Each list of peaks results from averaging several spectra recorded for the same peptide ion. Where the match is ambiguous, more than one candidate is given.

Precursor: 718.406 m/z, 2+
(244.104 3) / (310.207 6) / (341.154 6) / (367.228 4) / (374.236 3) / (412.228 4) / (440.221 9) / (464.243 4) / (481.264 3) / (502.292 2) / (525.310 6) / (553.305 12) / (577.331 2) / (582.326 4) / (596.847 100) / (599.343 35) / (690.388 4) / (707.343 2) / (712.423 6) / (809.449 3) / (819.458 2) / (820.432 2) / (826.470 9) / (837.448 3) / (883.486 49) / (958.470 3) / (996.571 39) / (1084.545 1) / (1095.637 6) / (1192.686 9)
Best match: GWPVLGNLPQLGGK (confidence 99%)
Modified residues: none; Elemental formula: C67H106N18O17
Annotated peaks: y4 (374.24); y5 (502.29); y6 (599.34); y7 (712.42); y8 (826.47); y9 (883.49); y10 (996.57); y11 (1095.64); y12 (1192.69); y12²⁺ (596.85); b2 (244.10); b3 (341.15); b4 (440.22); b5 (553.31); b8 (837.45); b7-NH3 (707.34); b8-NH3 (820.43); a4 (412.23); a5 (525.31); a8 (809.45); internal-PVL (310.21); internal-PVLG (367.23); internal-PVLGN (481.26)

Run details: The sample derives from Zea mays. Spectra were acquired by CID fragmentation.